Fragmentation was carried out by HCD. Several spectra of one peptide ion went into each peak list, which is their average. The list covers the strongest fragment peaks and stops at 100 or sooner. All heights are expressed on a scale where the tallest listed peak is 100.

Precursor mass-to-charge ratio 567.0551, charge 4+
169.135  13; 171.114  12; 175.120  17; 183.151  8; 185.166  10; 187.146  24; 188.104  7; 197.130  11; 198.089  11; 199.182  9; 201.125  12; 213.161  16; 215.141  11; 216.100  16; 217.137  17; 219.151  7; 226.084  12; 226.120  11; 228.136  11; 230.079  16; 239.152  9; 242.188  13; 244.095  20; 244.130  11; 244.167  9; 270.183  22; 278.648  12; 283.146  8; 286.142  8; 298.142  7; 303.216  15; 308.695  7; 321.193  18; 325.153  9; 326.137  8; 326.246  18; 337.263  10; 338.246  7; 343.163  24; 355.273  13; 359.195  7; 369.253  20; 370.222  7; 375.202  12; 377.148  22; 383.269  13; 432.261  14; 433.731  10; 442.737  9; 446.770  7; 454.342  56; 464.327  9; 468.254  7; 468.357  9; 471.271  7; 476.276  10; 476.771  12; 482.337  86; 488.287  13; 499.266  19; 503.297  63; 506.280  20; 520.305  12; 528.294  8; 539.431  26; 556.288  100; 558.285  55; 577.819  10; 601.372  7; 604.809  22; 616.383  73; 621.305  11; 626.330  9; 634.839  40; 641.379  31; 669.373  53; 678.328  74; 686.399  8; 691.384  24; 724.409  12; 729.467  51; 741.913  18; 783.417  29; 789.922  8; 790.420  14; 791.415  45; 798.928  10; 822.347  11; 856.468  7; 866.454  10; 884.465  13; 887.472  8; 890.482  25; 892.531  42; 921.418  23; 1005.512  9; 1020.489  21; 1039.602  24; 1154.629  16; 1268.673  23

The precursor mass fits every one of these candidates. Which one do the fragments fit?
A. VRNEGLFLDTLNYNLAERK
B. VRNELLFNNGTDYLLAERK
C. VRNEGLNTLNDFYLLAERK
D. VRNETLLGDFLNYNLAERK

Option C. b and y ions with a match: 12 for A, 11 for B, 25 for C and 8 for D.

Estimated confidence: 99%
Annotated peaks:
int(GL) 171.114
int(TL-CO) 187.146
int(NT-CO) 188.104
int(TL-H2O) 197.130
int(NT-H2O) 198.089
int(TL) 215.141
int(NT) 216.100
int(NE-H2O) 226.084
int(LN) 228.136
int(ND) 230.079
b_2-NH3 239.152
int(NE) 244.095
b_5++ 278.648
y_2 303.216
y_5++ 308.695
int(LND) 343.163
b_3 370.222
int(NDF) 377.148
y_3 432.261
b_8-H2O++ 433.731
b_8++ 442.737
y_7++ 446.770
a_4 471.271
b_4 499.266
y_4 503.297
y_8++ 520.305
a_5 528.294
b_5 556.288
y_9++ 577.819
b_11-H2O++ 604.809
y_5 616.383
y_10-NH3++ 626.330
y_10++ 634.839
a_6 641.379
b_6 669.373
y_11++ 691.384
y_6 729.467
y_12++ 741.913
b_7 783.417
y_13-H2O++ 789.922
y_13-NH3++ 790.420
y_13++ 798.928
a_8 856.468
b_8-H2O 866.454
b_8 884.465
y_7 892.531
y_8 1039.602
y_9 1154.629
y_10 1268.673